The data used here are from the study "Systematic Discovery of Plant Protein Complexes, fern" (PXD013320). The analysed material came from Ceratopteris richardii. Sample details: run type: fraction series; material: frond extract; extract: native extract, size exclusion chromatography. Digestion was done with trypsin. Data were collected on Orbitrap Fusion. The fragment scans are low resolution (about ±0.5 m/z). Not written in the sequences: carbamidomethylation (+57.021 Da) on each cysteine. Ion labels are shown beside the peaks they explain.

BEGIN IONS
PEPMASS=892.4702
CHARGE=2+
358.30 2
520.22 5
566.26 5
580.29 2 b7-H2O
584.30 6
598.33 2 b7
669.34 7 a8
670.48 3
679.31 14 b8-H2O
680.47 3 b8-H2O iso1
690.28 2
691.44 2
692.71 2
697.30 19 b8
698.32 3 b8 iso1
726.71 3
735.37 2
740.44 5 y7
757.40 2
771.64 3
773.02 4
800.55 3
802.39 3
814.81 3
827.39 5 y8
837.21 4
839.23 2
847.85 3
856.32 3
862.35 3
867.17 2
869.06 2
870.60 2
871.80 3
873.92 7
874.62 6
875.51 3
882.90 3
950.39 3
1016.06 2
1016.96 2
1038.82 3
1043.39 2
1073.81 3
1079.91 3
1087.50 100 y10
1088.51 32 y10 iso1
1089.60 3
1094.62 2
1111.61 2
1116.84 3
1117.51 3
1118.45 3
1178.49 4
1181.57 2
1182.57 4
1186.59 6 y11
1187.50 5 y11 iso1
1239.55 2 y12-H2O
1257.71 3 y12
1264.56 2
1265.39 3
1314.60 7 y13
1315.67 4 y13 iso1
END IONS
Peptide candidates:
1. IEGGIGAVPYSPQSGPVR: highly likely
Modifications: none
Calculated mass: 1782.9264 Da
Precursor error: -0.3 ppm
Backbone bonds with an ion: 6 of 17
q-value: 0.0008
Organism: Ceratopteris richardii
Precursor neutral mass: 1782.926 Da